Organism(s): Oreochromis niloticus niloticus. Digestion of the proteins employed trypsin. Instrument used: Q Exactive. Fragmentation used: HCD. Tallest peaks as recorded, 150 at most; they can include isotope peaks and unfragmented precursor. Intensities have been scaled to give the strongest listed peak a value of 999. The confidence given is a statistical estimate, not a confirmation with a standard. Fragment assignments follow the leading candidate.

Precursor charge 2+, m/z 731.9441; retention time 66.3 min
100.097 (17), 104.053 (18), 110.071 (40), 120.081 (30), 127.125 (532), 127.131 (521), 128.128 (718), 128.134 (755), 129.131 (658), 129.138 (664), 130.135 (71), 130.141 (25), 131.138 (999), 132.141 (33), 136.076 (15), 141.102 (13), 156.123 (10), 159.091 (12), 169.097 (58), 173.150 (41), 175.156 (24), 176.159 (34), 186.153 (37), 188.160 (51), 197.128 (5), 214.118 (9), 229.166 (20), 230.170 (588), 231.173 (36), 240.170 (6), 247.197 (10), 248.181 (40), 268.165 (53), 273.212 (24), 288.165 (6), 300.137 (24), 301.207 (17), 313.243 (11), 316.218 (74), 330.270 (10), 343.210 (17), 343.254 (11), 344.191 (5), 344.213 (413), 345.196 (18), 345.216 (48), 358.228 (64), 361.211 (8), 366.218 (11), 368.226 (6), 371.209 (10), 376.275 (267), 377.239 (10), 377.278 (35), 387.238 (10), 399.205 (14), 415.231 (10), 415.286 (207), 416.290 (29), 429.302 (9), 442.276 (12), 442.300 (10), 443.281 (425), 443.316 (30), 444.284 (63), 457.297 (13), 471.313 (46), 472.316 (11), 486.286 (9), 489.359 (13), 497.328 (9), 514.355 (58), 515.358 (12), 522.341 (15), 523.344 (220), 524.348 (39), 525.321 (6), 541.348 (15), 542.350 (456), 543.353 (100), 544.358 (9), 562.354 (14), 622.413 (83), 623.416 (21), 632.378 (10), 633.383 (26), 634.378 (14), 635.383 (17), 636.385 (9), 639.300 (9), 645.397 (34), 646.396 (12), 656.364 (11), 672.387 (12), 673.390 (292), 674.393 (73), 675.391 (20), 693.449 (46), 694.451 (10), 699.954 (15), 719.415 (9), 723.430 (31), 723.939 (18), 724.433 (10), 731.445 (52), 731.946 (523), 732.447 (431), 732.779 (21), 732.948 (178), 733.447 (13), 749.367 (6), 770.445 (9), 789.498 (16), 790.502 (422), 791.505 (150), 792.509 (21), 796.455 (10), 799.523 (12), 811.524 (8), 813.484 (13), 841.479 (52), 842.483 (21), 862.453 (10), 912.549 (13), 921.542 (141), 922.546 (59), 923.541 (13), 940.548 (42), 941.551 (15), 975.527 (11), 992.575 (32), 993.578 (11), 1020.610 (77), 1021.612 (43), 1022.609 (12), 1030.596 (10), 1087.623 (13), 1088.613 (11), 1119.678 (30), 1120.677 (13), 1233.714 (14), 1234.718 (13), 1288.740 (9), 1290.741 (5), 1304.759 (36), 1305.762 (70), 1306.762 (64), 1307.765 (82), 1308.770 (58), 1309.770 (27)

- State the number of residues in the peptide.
  It has 9 residues.

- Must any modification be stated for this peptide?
  Yes. On the peptide: a TMT 6/10/11-plex tag on the N-terminus and a TMT 6/10/11-plex tag on K9.

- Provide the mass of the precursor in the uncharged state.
  M = (m/z − 1.00728) × 2 = 1461.874 Da.

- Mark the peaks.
  376.275 y1 +K[TMT6plex], 523.344 y2 +F, 622.413 y3 +V, 693.449 y4 +A, 790.502 y5 +P, 921.542 y6 +M, 1020.610 y7 +V, 1119.678 y8 +V, 344.213 b1 +[TMT6plex]-N, 443.281 b2 +V, 542.350 b3 +V, 673.390 b4 +M, 770.445 b5 +P, 841.479 b6 +A, 940.548 b7 +V, 1087.623 b8 +F, 387.238 y5-NH3++, 525.321 b3-NH3, 656.364 b4-NH3, 316.218 a1, 415.286 a2, 514.355 a3, 645.397 a4, 813.484 a6, 912.549 a7, 723.430 prec-NH3++, 731.946 prec++, 141.102 int PA-CO, 169.097 int PA, 268.165 int PAV, 300.137 int MPA, 399.205 int VMPA, 415.231 int PAVF, 104.053 imm(M), 120.081 imm(F), 230.170 intact tag, 127.125 reporter, 127.131 reporter, 128.128 reporter, 128.134 reporter, 129.131 reporter, 129.138 reporter, 130.135 reporter, 130.141 reporter, 131.138 reporter, 132.141 reporter iso1, 231.173 intact tag iso1, 345.216 b1 iso1, 377.278 y1 iso1, 416.290 a2 iso1, 444.284 b2 iso1, 515.358 a3 iso1, 524.348 y2 iso1, 543.353 b3 iso1, 544.358 b3 iso2, 623.416 y3 iso1, 646.396 a4 iso1, 674.393 b4 iso1, 675.391 b4 iso2, 694.451 y4 iso1, 732.447 prec++ iso1, 732.948 prec++ iso2, 733.447 prec++ iso3, 791.505 y5 iso1, 792.509 y5 iso2, 842.483 b6 iso1, 922.546 y6 iso1, 941.551 b7 iso1, 1021.612 y7 iso1, 1022.609 y7 iso2, 1120.677 y8 iso1

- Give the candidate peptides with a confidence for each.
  {"[TMT6plex]-NVVMPAVFK[TMT6plex]": "firm"}

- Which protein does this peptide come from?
  Ribosomal protein L4 (RPL4, A0A669CHM8), residues 21 to 29.

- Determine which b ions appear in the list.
  b1, b2, b3, b4, b5, b6, b7 and b8.

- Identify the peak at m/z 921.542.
  m/z 921.542 is y6: the last 6 residues (MPAVFK), charge 1+.